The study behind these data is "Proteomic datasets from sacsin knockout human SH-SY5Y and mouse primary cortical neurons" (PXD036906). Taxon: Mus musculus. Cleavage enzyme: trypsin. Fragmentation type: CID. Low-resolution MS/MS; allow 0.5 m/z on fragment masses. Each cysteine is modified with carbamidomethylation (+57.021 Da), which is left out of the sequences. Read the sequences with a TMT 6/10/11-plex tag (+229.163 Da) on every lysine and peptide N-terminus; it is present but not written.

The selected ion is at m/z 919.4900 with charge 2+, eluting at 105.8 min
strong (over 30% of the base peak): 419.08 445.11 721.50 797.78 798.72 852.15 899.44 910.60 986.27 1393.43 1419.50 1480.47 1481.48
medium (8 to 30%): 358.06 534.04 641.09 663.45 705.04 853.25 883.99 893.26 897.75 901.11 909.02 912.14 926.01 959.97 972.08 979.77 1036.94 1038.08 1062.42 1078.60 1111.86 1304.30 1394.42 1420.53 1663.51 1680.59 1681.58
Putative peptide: QSPYFPLLEDLMR (prob. 99%)
Mods: only the fixed ones; Calculated monoisotopic mass: 1836.9647 Da; Mass error: +0.4 ppm; Share of listed intensity explained: 62%; Bond coverage: 8 of 12; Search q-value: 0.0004; Organism: Mus musculus; Measured neutral mass: 1836.965 Da; Order taken from the database: P3-Y4, P6-L7, L8-E9, L11-M12
Fragment assignments:
358.06	b1
419.08	y3
445.11	b2
534.04	y4
705.04	b4
852.15	b5
853.25	b5 13C
910.60	prec-H2O++
986.27	y8
1062.42	b7
1304.30	b9
1393.43	y11
1394.42	y11 13C
1419.50	b10
1420.53	b10 13C
1480.47	y12
1481.48	y12 13C
1663.51	b12